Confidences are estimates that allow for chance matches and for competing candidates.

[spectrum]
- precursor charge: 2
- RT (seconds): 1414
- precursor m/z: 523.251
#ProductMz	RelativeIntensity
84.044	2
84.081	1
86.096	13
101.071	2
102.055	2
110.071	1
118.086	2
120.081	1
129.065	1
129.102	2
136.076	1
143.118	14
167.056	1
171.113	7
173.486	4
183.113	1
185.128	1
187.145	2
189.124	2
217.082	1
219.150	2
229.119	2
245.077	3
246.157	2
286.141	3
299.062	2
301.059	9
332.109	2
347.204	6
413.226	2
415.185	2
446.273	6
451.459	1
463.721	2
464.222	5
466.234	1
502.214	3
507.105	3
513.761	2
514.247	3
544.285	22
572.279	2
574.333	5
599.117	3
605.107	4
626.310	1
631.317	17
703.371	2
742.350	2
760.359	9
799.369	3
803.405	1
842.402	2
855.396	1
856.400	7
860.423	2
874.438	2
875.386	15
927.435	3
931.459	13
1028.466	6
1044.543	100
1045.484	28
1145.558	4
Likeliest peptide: GLDESPSRNA (confidence 0.99)
Share of listed intensity explained: 31%
Backbone bonds with an ion: 5 of 9
Order not fixed by the main ion series: G1-L2, P6-R8, N9-A10
Annotated peaks:
- y5, 544.285
- y6, 631.317
- y8, 875.386
- a2, 143.118
- Imm-L/I, 86.096
- y7, 760.359
- b2, 171.113
- precursor-H2O++, 514.247
- b5, 502.214
- b3, 286.141
- Imm-E-H2O, 84.044
- int DES, 332.109
- b4, 415.185
- b8, 842.402
- Imm-E, 102.055
- y7-H2O, 742.350

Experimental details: Organism(s): Homo sapiens. Experimental condition: run type: fraction series; strain: SK-N-MC expressing HLA-A*02:01; material: cells; health: Ewing sarcoma; treatment: untreated; extract: HLA class I peptides (bb7.2 immunoprecipitation); fraction: 8. The spectra come from peptides that were not subjected to protease digestion. Analysis was carried out on Orbitrap Fusion.